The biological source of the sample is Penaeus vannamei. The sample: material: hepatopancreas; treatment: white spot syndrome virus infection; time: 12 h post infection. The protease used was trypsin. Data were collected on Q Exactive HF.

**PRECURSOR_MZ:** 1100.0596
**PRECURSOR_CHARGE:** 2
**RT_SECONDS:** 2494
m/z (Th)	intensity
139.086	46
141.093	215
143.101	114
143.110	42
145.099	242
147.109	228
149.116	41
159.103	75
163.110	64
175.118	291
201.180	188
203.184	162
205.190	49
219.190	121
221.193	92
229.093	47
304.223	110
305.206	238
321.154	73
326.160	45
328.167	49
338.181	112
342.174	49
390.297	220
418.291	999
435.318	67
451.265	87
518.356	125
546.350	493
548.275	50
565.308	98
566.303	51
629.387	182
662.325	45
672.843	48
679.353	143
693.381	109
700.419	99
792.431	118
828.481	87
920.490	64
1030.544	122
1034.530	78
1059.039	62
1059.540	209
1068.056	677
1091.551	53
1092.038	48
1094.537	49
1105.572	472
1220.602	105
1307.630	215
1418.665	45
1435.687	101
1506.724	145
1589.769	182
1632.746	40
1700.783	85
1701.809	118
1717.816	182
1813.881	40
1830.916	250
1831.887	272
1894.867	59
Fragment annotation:
ion	m/z
y1	175.12
y2	338.18
y3	451.27
y4	565.31
y5	679.35
y6	792.43
y7	920.49
y8	1034.53
y9	1105.57
y10	1220.60
y11	1307.63
y12	1435.69
y13	1506.72
b1	418.29
b2	546.35
b3	693.38
b7	1094.54
y2-17	321.15
y5-17	662.33
y12-17	1418.67
y14-64	1589.77
y15-64	1717.82
b3-64	629.39
b5-64	828.48
b7-64	1030.54
a1	390.30
a2	518.36
prec-64^2+	1068.06
prec-17^2+	1091.55
internal NN	229.09
internal INN	342.17
Proposed sequence: (itraq8)-LQM(ox)AQSDANQINNLYR
How sure: 99%
Molecular formula: C85[13C]7H151N28[15N]O31S
Mass error: -0.5 ppm
Explained intensity: 61%
Bonds covered: 15 of 15
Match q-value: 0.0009